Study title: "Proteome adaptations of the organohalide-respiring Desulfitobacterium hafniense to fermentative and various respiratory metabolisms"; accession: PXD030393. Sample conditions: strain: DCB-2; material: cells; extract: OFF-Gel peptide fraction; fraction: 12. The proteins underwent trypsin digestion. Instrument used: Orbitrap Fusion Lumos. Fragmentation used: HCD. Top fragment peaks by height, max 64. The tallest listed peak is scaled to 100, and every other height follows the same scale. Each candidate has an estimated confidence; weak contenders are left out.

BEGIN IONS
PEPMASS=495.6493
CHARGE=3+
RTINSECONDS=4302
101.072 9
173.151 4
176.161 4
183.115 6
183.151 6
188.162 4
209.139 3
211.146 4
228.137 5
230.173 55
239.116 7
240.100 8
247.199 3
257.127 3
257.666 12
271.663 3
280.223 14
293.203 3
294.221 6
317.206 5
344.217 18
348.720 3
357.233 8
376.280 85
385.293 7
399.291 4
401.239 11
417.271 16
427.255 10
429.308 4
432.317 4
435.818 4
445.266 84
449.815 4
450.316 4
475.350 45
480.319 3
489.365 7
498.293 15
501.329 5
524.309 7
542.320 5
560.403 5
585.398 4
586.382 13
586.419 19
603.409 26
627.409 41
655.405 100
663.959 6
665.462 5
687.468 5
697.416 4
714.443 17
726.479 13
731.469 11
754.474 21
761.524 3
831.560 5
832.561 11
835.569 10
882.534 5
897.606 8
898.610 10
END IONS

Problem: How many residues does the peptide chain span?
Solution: Length: 9 residues.

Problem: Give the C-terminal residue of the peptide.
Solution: Lysine, i.e. K.

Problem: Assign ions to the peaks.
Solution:
ion	m/z
imm. Q	101.072
int PL-CO	183.151
int PL	211.146
int VQ	228.137
whole tag	230.173
int QQ	257.127
b1	344.217
y1	376.280
a2	417.271
b2-H2O	427.255
b2	445.266
y2	475.350
b3-H2O	524.309
b3	542.320
y3-H2O	585.398
y3-NH3	586.382
y3	603.409
a4	627.409
b4	655.405
y4-NH3	714.443
a5	726.479
y4	731.469
b5	754.474
b6	882.534

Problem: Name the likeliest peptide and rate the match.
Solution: [TMT6plex]-NTPLVQQVK[TMT6plex]
Probability: 99%

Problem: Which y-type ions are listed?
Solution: y1, y2, y3 and y4.

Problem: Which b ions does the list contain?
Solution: b1, b2, b3, b4, b5 and b6.

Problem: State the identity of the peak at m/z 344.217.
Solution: Peak m/z 344.217 -> b1: the first residue (N), charge 1+.

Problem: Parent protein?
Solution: GerMN domain-containing protein (Dhaf_0896, B8FY72), residues 215 to 223.